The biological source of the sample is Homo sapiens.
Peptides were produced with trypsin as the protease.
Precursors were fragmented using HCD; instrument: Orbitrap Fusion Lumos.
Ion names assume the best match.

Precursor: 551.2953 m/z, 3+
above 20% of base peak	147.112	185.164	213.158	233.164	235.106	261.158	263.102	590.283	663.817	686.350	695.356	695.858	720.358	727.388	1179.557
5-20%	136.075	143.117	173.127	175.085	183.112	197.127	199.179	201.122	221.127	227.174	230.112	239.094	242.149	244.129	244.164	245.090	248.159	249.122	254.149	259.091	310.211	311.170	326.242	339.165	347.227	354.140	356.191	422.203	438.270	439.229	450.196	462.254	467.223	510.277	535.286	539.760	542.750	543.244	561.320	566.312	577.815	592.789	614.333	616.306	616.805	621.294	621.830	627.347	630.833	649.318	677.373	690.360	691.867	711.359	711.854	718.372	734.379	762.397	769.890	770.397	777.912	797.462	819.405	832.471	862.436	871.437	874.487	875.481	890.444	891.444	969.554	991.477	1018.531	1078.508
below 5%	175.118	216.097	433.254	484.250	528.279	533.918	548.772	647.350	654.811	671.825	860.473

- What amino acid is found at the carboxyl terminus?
  That is lysine (K).

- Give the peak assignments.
  147.112 (y1+ +K); 347.227 (y3+ +SI); 647.350 (y5+ +HY); 734.379 (y6+ +S); 862.436 (y7+ +Q); 991.477 (y8+ +E); 1078.508 (y9+ +S); 539.760 (y9++); 1179.557 (y10+ +T); 590.283 (y10++); 663.817 (y11++ +F); 720.358 (y12++ +L); 769.890 (y13++ +V); 213.158 (b2+ +LV); 326.242 (b3+ +L); 654.811 (y11-H2O++); 711.359 (y12-H2O++); 185.164 (a2+); 136.075 (imm. Y); 770.397 (y13++ isotope)

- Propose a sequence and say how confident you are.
    LVLFTSEQSHYSIK (secure, 99%)